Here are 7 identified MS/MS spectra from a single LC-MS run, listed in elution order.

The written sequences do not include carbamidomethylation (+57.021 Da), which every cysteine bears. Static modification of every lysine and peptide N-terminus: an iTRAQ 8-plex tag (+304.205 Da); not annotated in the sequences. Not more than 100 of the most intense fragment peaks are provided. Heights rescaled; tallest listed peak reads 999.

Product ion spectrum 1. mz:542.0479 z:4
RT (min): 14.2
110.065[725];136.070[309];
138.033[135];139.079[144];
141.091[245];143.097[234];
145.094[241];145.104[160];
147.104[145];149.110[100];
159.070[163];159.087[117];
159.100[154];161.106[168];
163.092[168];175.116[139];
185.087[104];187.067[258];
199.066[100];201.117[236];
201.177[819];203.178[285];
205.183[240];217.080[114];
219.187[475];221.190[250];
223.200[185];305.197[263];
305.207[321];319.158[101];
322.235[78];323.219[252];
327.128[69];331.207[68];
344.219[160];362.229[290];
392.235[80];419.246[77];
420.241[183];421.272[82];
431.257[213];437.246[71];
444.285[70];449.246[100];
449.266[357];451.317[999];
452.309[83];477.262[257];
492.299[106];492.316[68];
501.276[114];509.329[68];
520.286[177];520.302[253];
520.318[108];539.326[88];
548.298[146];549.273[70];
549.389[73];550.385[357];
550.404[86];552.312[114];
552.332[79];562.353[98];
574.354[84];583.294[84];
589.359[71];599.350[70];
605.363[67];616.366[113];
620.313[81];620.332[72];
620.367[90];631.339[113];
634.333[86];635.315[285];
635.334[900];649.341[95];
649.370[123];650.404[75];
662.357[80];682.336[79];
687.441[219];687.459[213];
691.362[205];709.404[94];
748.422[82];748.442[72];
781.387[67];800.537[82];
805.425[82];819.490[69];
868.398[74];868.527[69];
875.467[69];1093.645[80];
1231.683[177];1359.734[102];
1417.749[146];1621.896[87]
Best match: GDATLGDGASESLHVK
Reliability: secure
Modifications: only the fixed ones | Explained intensity: 21%
Peak annotations: 451.317 -> y1 | 449.266 -> a2 | 550.385 -> y2 | 362.229 -> b1 | 477.262 -> b2 | 520.302 -> a3 | 687.441 -> y3 | 1231.683 -> y9 | 548.298 -> b3 | 552.312 -> y7²⁺ | 631.339 -> b4-H2O | 649.341 -> b4 | 800.537 -> y4 | 392.235 -> y8³⁺ | 437.246 -> int(SLHV) | 444.285 -> y5²⁺

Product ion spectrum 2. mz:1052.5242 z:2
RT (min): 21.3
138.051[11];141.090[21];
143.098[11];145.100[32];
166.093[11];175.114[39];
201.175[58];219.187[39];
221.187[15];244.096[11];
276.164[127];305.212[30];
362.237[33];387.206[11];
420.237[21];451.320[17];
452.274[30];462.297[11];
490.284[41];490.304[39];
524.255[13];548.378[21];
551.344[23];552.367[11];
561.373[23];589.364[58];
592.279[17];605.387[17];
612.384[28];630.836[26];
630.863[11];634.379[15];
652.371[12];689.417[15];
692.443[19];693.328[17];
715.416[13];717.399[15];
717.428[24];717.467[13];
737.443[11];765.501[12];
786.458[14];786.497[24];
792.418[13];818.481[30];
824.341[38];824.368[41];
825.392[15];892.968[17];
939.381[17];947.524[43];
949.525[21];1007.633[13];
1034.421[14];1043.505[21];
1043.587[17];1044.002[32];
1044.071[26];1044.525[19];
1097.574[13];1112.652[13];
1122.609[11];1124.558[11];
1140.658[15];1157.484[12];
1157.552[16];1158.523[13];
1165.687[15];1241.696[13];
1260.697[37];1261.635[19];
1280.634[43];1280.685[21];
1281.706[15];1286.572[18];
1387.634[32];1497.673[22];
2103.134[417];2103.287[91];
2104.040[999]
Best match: GQVQTEFADMTSNDTR
Reliability: secure
Modifications: only the fixed ones | Explained intensity: 18%
Peak annotations: 276.164 -> y2 | 589.364 -> b3 | 947.524 -> b6 | 1280.634 -> b9 | 490.284 -> b2 | 824.368 -> y7 | 362.237 -> b1 | 1044.002 -> prec-NH3²⁺ | 818.481 -> b5 | 717.428 -> b4 | 561.373 -> a3 | 1043.505 -> prec-H2O²⁺ | 693.328 -> y6 | 939.381 -> y8 | 592.279 -> y5 | 1157.484 -> y10 | 462.297 -> a2

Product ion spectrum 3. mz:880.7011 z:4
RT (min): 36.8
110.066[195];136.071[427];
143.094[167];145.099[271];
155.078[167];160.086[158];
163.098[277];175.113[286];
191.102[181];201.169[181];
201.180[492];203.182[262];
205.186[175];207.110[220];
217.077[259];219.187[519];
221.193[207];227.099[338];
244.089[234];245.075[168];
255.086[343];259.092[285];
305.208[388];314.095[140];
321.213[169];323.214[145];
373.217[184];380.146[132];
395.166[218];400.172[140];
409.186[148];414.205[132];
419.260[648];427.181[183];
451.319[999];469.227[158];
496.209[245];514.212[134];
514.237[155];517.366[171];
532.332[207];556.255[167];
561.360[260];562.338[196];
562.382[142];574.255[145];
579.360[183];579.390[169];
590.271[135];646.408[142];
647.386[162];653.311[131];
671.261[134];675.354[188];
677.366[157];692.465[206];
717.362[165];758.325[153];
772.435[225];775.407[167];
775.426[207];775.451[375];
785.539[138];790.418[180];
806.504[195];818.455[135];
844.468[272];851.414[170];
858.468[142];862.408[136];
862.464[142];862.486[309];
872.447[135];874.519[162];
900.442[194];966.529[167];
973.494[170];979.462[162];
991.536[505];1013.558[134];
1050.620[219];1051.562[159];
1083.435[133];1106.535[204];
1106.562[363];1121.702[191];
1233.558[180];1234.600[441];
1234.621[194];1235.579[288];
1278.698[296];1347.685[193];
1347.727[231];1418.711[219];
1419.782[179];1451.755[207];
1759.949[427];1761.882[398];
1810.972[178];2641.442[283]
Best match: NLNESEDQLAYEGPEFTDLDENLQK
Reliability: secure
Modifications: only the fixed ones | Explained intensity: 20% | Protein: Mitochondrial glycoprotein family protein (Ahy_B04g072628, A0A444ZNM1) | Protein positions: 184-208 | Taxon: Arachis hypogaea
Peak annotations: 451.319 -> y1 | 419.260 -> b1 | 1234.600 -> b8 | 1278.698 -> y8 | 844.468 -> b5-H2O | 1418.711 -> b10 | 532.332 -> b2 | 775.426 -> b4 | 692.465 -> y3 | 1106.535 -> b7 | 806.504 -> y4 | 1347.685 -> b9 | 973.494 -> b6-H2O | 579.390 -> y2 | 862.464 -> b5

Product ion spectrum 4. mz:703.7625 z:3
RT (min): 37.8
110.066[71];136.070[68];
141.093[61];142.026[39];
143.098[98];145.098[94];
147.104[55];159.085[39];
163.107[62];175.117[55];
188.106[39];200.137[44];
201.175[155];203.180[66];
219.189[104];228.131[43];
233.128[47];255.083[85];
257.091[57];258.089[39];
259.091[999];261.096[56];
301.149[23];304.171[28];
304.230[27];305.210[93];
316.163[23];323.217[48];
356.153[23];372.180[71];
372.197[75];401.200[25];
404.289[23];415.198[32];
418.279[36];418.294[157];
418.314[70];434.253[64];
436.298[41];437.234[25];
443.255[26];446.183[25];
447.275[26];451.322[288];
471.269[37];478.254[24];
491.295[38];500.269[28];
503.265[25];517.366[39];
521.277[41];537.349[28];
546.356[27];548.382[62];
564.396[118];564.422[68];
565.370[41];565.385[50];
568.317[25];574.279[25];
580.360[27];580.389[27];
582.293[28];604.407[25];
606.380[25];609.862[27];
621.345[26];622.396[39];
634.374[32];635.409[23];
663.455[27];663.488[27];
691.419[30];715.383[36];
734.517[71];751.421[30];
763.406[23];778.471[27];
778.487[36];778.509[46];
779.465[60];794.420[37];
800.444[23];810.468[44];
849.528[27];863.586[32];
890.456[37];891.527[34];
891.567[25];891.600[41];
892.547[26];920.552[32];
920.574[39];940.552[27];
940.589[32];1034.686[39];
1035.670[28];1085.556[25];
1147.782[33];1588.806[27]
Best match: IFVGGLPPTLTEEK
Reliability: probable
Modifications: only the fixed ones | Explained intensity: 10%
Peak annotations: 451.322 -> y1 | 418.294 -> b1 | 565.370 -> b2 | 778.471 -> b5 | 580.360 -> y2 | 891.567 -> b6

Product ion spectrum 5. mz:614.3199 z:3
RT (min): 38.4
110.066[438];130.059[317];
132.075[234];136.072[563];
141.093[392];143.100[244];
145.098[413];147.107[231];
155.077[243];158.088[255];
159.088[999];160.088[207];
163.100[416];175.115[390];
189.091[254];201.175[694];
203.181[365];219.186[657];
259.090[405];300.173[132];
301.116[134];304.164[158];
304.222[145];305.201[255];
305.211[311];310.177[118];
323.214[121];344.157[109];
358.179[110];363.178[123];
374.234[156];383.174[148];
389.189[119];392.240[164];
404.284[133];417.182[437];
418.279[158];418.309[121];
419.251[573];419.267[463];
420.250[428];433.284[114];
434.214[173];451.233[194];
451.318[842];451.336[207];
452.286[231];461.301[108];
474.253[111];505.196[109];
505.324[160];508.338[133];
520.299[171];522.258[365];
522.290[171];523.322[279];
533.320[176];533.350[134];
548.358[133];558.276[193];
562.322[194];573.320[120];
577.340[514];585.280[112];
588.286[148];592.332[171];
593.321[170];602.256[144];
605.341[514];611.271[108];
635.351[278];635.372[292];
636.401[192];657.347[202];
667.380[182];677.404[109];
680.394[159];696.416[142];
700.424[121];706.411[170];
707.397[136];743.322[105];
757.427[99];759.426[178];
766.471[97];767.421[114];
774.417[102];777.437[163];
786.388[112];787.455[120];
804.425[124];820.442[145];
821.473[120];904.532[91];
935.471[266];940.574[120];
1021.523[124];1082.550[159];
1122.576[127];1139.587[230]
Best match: NWPGFDNALAFER
Reliability: probable
Modifications: only the fixed ones | Explained intensity: 16% | Protein: XS domain-containing protein (Ahy_A03g011363, A0A445DQL1) | Protein positions: 179-191 | Taxon: Arachis hypogaea
Peak annotations: 419.251 -> b1 | 577.340 -> a2 | 605.341 -> b2 | 522.258 -> y4 | 635.351 -> y5 | 935.471 -> y8 | 451.233 -> y3 | 759.426 -> b4 | 434.214 -> y3-NH3 | 1082.550 -> y9 | 304.164 -> y2 | 820.442 -> y7 | 1021.523 -> b6

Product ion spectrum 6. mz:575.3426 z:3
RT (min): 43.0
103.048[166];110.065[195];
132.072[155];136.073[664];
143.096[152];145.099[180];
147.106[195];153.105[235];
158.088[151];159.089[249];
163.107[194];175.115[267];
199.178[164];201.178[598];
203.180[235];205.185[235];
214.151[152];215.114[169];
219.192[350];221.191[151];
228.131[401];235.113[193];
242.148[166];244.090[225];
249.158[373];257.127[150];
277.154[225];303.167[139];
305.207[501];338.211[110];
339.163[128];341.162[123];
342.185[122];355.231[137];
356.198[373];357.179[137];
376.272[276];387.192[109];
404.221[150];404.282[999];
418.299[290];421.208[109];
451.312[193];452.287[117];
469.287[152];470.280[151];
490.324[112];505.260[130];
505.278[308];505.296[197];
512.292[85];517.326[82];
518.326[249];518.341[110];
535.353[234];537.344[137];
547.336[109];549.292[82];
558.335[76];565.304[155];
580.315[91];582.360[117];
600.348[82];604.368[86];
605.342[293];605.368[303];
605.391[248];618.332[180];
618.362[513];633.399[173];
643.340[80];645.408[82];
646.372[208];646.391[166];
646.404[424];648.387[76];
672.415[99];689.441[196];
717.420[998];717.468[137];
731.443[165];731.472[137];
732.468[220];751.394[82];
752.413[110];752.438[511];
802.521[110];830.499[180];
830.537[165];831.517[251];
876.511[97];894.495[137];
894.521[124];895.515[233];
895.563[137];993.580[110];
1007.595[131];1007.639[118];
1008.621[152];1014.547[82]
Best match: VNQAIYLLTTGAR
Reliability: secure
Modifications: only the fixed ones | Explained intensity: 23%
Peak annotations: 404.282 -> b1 | 717.420 -> b4 | 618.362 -> y6 | 505.278 -> y5 | 175.115 -> y1 | 518.326 -> b2 | 830.499 -> b5 | 646.391 -> b3 | 731.443 -> y7 | 404.221 -> y4 | 894.495 -> y8 | 1007.595 -> y9 | 490.324 -> a2 | 993.580 -> b6 | 387.192 -> y4-NH3 | 876.511 -> y8-H2O | 600.348 -> y6-H2O

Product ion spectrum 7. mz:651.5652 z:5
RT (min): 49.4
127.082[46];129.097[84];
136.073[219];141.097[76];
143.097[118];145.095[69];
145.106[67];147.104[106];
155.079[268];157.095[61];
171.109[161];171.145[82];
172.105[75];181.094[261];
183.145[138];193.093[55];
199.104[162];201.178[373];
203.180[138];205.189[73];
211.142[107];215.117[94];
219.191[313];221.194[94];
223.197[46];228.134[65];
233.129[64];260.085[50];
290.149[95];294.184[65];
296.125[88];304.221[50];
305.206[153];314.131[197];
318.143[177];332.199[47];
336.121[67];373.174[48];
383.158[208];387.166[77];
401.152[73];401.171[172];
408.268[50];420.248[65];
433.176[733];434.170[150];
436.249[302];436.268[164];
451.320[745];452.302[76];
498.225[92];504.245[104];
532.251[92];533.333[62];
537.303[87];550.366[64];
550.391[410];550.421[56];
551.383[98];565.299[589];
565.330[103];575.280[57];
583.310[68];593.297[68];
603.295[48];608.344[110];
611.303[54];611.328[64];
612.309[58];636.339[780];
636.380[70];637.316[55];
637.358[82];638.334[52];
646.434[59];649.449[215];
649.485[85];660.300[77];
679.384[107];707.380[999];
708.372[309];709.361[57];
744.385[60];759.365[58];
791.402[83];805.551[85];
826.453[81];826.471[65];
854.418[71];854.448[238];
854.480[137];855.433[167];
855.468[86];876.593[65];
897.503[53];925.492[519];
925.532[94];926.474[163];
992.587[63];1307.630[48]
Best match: MEAAFAPTDSPLPTIPGYDVAGVVVK
Reliability: probable
Modifications: only the fixed ones | Explained intensity: 45% | Protein: Enoyl reductase (ER) domain-containing protein (Ahy_A06g029967, A0A445CUR8) | Protein positions: 57-82 | Taxon: Arachis hypogaea
Peak annotations: 707.380 -> b4 | 636.339 -> b3 | 451.320 -> y1 | 433.176 -> int(PGYD) | 565.299 -> b2 | 925.492 -> b6 | 550.391 -> y2 | 436.249 -> b1 | 854.448 -> b5 | 649.449 -> y3 | 401.171 -> int(PTDS) | 608.344 -> a3 | 679.384 -> a4 | 498.225 -> int(PTDSP) | 537.303 -> a2 | 805.551 -> y5 | 826.453 -> a5 | 336.121 -> int(GYD) | 228.134 -> int(VAG) | 876.593 -> y6 | 408.268 -> a1 | 1307.630 -> b10-H2O

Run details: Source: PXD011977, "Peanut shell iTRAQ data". Species: Arachis hypogaea. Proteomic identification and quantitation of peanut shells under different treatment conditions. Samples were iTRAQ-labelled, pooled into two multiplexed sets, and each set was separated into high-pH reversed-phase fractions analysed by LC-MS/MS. Experimental condition: run type: fraction series; material: shell; extract: high-pH reversed-phase peptide fraction; itraq channels: mixed treatment conditions. The digesting enzyme was trypsin. Data acquired on TripleTOF 5600.